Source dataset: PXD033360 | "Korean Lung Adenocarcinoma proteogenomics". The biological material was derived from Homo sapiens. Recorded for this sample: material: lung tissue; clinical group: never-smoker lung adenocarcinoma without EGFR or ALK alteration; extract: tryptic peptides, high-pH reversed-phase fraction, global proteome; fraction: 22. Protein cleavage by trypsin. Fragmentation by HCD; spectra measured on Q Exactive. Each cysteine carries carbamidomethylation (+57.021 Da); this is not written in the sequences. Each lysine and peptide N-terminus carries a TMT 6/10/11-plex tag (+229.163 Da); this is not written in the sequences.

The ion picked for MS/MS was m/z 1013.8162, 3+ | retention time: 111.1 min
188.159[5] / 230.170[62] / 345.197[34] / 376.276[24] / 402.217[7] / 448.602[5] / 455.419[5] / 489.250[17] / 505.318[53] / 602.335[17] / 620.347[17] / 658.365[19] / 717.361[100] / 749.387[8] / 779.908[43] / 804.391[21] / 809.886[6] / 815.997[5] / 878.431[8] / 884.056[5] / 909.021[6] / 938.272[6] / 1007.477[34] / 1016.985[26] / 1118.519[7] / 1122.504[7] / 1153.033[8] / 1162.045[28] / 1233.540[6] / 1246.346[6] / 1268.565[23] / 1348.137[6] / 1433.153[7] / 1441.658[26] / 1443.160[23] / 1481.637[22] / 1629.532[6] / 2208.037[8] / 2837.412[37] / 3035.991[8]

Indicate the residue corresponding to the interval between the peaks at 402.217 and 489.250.
The gap equals 87.033 and corresponds to serine (S), which has a residue mass of 87.032.

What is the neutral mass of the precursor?
That works out to 3038.427 Da: (m/z − 1.00728) × 3.

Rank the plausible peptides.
{"N[+0.9840]GSLDSPGKQDTEEDEEEDEK": "99%"}

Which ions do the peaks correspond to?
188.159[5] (?) / 230.170[62] (tag ion) / 345.197[34] (b1) / 376.276[24] (y1) / 402.217[7] (b2) / 448.602[5] (?) / 455.419[5] (?) / 489.250[17] (b3) / 505.318[53] (y2) / 602.335[17] (b4) / 620.347[17] (y3) / 658.365[19] (b9²⁺) / 717.361[100] (b5) / 749.387[8] (y4) / 779.908[43] (b11²⁺) / 804.391[21] (b6) / 809.886[6] (?) / 815.997[5] (?) / 878.431[8] (y5) / 884.056[5] (?) / 909.021[6] (?) / 938.272[6] (?) / 1007.477[34] (y6) / 1016.985[26] (b15²⁺) / 1118.519[7] (y15²⁺) / 1122.504[7] (y7) / 1153.033[8] (y16-H2O²⁺) / 1162.045[28] (y16²⁺) / 1233.540[6] (y8-H2O) / 1246.346[6] (?) / 1268.565[23] (?) / 1348.137[6] (y20²⁺) / 1433.153[7] (?) / 1441.658[26] (?) / 1443.160[23] (?) / 1481.637[22] (y10) / 1629.532[6] (?) / 2208.037[8] (?) / 2837.412[37] (?) / 3035.991[8] (?)

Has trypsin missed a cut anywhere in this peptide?
Count: 1. Location: after K9.